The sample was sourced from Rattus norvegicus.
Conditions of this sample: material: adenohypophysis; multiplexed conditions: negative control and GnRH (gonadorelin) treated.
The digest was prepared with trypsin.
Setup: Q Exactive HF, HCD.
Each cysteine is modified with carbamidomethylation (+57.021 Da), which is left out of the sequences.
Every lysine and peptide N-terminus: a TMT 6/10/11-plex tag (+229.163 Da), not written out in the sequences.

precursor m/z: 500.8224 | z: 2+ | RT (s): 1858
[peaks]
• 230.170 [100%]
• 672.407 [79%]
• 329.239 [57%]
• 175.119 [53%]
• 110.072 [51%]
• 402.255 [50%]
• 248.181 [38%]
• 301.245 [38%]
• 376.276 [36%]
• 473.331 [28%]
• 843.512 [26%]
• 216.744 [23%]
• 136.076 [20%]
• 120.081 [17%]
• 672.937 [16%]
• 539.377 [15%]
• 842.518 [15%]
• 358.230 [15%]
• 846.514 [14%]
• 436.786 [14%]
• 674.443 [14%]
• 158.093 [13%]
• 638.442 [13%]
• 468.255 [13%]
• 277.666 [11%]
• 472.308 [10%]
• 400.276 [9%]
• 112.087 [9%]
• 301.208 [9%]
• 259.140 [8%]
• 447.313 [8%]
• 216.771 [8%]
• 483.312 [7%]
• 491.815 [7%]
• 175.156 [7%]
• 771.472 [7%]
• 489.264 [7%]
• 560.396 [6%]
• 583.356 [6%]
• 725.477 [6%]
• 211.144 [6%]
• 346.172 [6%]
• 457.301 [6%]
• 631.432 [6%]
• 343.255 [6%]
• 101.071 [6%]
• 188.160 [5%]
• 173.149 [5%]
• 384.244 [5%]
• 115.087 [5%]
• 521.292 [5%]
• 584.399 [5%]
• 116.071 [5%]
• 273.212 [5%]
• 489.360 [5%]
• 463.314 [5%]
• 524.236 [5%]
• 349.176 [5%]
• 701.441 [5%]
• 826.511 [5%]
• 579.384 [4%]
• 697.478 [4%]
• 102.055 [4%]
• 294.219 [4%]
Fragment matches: 175.12: y1 +R | 672.41: y6 | 329.24: b1 +V | 539.38: b3 +PL | 638.44: b4 +V | 725.48: b5 +S | 158.09: y1-NH3 | 259.14: y2-NH3 | 346.17: y3-NH3 | 301.25: a1 | 697.48: a5 | 491.82: precursor-H2O 2+ | 112.09: imm R-NH3 | 230.17: intact tag
Candidate sequences:
1) VPLVSTR	90%
Formula: C42[13C]4H82N11[15N]O12 | Theoretical neutral mass: 999.6280 Da | Explained intensity: 41% | Bond coverage: 5 of 6 | Measured neutral mass: 999.630 Da